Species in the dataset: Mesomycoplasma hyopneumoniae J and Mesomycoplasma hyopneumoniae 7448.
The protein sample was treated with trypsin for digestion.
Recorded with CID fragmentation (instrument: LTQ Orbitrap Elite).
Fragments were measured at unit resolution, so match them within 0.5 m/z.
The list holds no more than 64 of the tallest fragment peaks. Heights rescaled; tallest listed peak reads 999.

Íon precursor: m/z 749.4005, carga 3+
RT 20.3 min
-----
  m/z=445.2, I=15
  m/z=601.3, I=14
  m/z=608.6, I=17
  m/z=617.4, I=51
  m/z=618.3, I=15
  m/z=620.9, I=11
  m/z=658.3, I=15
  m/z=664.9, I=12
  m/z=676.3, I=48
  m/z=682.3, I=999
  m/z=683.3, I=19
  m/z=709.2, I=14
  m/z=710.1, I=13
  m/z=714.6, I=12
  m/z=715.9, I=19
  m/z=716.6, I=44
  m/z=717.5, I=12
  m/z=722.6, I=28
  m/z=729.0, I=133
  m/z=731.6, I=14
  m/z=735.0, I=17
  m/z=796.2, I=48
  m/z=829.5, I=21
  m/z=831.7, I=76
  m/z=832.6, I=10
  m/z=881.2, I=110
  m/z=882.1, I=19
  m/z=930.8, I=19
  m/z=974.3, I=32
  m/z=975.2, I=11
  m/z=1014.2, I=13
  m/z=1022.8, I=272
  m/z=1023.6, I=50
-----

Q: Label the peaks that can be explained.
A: 617.4 (y6+); 716.6 (y7+ +V); 829.5 (y8+ +I); 722.6 (y13++); 796.2 (y14++ +F); 831.7 (y15++ +A); 881.2 (y16++ +V); 974.3 (y18++ +SV); 1022.8 (y19++ +P); 682.3 (y19+++); 618.3 (y6+ 13C); 717.5 (y7+ 13C)

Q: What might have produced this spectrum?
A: TTPSVVAFKNNEEIVGDAAKR
Est. probability: 99%

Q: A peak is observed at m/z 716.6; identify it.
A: The signal at m/z 716.6 corresponds to y7+, namely the last 7 residues (VGDAAKR), charge 1+.

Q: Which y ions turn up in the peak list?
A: y6, y7, y8, y13, y14, y15, y16, y18 and y19.

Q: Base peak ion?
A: The ion observed at m/z 682.3 is y19+++. It represents the last 19 residues (PSVVAFKNNEEIVGDAAKR), charge 3+.

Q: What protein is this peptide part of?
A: Chaperone protein DnaK (dnaK, Q4AAR4, Mesomycoplasma hyopneumoniae), residues 37 to 57.